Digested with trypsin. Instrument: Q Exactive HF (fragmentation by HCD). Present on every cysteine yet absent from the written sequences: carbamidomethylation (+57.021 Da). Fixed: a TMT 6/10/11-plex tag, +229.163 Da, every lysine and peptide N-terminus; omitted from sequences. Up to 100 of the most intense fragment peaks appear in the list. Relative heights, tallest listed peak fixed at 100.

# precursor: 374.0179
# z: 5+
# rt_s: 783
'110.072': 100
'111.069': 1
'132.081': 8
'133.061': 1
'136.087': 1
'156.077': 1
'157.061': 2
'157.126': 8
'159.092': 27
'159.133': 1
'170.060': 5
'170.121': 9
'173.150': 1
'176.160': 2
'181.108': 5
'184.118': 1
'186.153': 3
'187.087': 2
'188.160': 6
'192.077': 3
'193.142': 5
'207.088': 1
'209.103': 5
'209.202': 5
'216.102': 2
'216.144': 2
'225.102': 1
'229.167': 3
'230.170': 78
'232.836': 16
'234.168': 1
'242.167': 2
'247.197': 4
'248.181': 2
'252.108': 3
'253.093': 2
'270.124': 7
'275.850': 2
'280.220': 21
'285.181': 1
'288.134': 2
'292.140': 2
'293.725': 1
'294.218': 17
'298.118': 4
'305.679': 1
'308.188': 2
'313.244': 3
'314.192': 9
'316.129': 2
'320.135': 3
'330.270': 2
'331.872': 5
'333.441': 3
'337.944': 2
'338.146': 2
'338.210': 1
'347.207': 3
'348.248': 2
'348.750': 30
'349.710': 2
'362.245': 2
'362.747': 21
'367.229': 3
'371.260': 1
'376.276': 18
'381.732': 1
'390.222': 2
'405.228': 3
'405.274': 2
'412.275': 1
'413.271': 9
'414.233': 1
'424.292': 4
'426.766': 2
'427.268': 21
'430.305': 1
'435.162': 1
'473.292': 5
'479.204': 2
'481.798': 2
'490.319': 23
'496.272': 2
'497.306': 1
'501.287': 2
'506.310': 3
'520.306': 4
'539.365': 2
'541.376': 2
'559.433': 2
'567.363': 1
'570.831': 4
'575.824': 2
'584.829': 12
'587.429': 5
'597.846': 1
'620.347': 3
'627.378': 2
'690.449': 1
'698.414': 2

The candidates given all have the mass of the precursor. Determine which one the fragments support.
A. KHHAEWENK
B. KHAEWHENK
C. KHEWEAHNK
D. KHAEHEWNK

The answer is C. Matches among the b and y ions: 6 for A, 6 for B, 18 for C and 6 for D.

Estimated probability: 0.99
Peak annotations:
  110.072 H immonium
  230.170 whole tag
  159.092 W immonium
  490.319 y2
  427.268 b3^2
  362.747 b2^2
  376.276 y1
  294.218 b1^2
  584.829 b5^2
  314.192 y3^2
  587.429 b1
  181.108 internal AH-CO
  209.103 internal AH
  473.292 y2-NH3
  298.118 internal EW-H2O
  520.306 b4^2
  320.135 internal EAH-H2O
  405.228 y5-H2O^2
  252.108 internal HN
  347.207 b4^3
  620.347 b6^2
  288.134 internal EW-CO
  316.129 internal EW
  627.378 y3
  338.146 internal EAH
  559.433 a1
  390.222 b5^3
  242.167 b2^3
  698.414 y4
  349.710 y4^2
  575.824 b5-H2O^2
  305.679 y3-NH3^2
  285.181 b3^3
  414.233 y5^2